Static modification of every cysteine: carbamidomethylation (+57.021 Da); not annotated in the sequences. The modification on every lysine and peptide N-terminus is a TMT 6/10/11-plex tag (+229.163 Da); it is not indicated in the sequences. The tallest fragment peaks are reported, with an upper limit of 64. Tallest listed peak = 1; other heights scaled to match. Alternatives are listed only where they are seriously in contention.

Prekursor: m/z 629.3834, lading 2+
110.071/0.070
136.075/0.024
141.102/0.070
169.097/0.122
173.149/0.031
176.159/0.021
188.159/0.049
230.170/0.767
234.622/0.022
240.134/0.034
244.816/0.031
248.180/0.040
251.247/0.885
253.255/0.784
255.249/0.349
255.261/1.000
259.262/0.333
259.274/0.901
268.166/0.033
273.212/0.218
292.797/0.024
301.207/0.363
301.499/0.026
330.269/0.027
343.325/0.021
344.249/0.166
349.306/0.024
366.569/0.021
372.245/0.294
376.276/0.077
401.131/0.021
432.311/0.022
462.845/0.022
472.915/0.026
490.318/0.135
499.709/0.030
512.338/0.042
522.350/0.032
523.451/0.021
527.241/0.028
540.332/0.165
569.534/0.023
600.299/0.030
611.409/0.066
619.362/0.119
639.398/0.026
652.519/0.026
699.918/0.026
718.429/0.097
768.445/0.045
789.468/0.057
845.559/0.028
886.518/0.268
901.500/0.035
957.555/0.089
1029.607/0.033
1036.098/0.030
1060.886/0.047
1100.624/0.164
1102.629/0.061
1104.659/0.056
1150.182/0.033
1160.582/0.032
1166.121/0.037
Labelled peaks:
| m/z | ion |
|---|---|
| 376.276 | y1 +K |
| 490.318 | y2 +N |
| 619.362 | y3 +E |
| 718.429 | y4 +V |
| 789.468 | y5 +A |
| 886.518 | y6 +P |
| 957.555 | y7 +A |
| 301.207 | b1 +A |
| 372.245 | b2 +A |
| 540.332 | b4 +PA |
| 639.398 | b5 +V |
| 768.445 | b6 +E |
| 273.212 | a1 |
| 344.249 | a2 |
| 512.338 | a4 |
| 611.409 | a5 |
| 240.134 | internal APA |
| 268.166 | internal PAV |
| 230.170 | whole tag |
Best candidate: AAPAVENK, 0.99
Explained intensity: 35%; Bond coverage: 7 of 7; Protein: Amphiphysin (MGAL_10B030409, A0A8B6E4C0); Location: 417-424; Organism: Mytilus galloprovincialis; Observed mass: 1256.752 Da; Residues the ladder does not order: none

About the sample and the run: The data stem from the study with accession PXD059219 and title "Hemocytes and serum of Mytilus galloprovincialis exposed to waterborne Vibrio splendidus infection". Sample from Mytilus galloprovincialis. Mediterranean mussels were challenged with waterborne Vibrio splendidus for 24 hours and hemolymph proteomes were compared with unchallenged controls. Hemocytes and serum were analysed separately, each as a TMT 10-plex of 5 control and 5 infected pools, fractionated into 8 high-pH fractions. Sample details: run type: fraction series; material: hemocytes; tmt mix: 5 control and 5 Vibrio splendidus infected pools; fraction: high pH fraction 4. Peptides were generated by digestion with trypsin. MS used: LTQ Orbitrap Elite.